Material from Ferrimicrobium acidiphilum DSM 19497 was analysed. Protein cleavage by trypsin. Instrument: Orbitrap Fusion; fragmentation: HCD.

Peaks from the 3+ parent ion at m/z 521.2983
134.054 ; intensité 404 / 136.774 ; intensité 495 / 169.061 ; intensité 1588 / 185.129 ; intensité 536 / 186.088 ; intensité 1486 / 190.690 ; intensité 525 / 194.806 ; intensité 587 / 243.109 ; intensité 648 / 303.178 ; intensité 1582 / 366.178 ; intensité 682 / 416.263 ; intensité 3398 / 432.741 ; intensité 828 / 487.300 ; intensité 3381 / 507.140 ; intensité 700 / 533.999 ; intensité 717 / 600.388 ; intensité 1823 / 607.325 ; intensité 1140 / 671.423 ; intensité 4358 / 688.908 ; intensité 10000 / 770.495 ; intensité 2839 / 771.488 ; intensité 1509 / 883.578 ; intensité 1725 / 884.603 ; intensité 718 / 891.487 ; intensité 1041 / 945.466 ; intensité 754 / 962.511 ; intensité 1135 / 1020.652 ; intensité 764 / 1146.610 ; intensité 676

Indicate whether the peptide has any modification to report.
No.

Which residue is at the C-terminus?
Arginine, i.e. R.

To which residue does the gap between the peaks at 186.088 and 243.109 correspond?
The spacing of 57.021 matches glycine (G), whose residue mass is 57.021.

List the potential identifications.
GQGALDHLVALALAGR (high)

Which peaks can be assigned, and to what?
169.061: b2-NH3
185.129: internal-AL
186.088: b2
243.109: b3
303.178: y3
366.178: internal-LDH
416.263: y4
487.300: y5
600.388: y6
671.423: y7
688.908: y14^2
770.495: y8
883.578: y9
962.511: b10

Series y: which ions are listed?
y3, y4, y5, y6, y7, y8, y9 and y14.

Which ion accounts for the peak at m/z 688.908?
Ion y14^2 is the peak at m/z 688.908: the last 14 residues (GALDHLVALALAGR), charge 2+.

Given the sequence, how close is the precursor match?
The deviation from the calculated m/z of 521.2985 is -0.4 ppm.